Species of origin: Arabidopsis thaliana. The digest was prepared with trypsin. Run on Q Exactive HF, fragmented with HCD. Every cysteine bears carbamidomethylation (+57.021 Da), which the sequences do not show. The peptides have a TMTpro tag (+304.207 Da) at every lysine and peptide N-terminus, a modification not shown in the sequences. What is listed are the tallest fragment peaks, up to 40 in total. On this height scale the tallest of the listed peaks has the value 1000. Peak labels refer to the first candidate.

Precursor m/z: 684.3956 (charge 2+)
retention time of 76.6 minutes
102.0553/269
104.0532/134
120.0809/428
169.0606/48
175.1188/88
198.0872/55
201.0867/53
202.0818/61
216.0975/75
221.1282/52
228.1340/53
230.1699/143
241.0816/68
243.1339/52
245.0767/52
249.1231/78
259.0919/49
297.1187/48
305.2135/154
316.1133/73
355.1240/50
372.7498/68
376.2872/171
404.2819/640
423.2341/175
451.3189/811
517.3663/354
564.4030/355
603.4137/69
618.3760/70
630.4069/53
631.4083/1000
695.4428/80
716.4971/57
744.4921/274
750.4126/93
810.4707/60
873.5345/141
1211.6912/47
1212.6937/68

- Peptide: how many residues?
  Residues: 9.

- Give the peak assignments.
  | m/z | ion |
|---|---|
| 175.1188 | y1 |
| 423.2341 | y3 |
| 750.4126 | y6 |
| 404.2819 | b1 |
| 618.3760 | b3 |
| 376.2872 | a1 |
| 120.0809 | F immonium |
| 305.2135 | whole tag |

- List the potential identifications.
  VVDIVDTFR [95%]
Probable co-eluting peptide: VLNLEEGGAFTNSSAEDMLK (4+, m/z 684.11): y1 451.3189, b2 517.3663, y2 564.4030, b3 631.4083, y3 695.4428, b4 744.4921, y4 810.4707, b5 873.5345